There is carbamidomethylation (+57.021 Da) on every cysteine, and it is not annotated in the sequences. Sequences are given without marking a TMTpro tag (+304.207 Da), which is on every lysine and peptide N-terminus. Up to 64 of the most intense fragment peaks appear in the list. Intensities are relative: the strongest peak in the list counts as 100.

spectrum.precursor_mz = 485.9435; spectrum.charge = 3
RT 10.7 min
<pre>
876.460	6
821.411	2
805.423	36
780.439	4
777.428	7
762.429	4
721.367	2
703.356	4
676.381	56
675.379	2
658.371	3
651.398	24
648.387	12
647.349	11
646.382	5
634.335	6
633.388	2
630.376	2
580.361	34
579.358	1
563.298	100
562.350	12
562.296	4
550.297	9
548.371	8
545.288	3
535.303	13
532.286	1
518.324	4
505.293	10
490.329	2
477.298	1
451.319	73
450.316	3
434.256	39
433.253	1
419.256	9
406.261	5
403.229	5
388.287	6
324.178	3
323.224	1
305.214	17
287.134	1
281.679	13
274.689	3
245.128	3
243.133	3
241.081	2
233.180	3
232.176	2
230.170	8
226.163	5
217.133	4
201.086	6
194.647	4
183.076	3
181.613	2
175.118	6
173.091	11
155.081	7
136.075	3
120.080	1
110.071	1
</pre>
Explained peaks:
* 451.32 = y1 +K
* 226.16 = y1^2
* 580.36 = y2 +E
* 651.40 = y3 +A
* 780.44 = y4 +E
* 434.26 = b1 +E
* 563.30 = b2 +E
* 676.38 = b3 +L
* 805.42 = b4 +E
* 876.46 = b5 +A
* 562.35 = y2-H2O
* 281.68 = y2-H2O^2
* 633.39 = y3-H2O
* 762.43 = y4-H2O
* 545.29 = b2-H2O
* 658.37 = b3-H2O
* 406.26 = a1
* 535.30 = a2
* 648.39 = a3
* 777.43 = a4
* 173.09 = int EA-CO
* 183.08 = int EA-H2O
* 201.09 = int EA
* 243.13 = int EL
* 305.21 = cleaved tag
Putative peptide: EELEAEK
Confidence: 99%
Modified residues: only the fixed ones
Molecular formula: C51[13C]14H108N10[15N]4O22
Calculated monoisotopic mass: 1454.8114 Da
Bonds covered: 6 of 6
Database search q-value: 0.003
Source protein: Nucleoprotein TPR (TPR, P12270)
Position in protein: 118-124
Organism: Homo sapiens
Precursor neutral mass: 1454.809 Da
Order not shown by the fragments: none

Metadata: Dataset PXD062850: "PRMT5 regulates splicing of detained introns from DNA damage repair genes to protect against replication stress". Sample source (organism): Homo sapiens. The sample: material: Merkel cell carcinoma cells. Digestion enzyme: trypsin. Measured on Orbitrap Eclipse (HCD).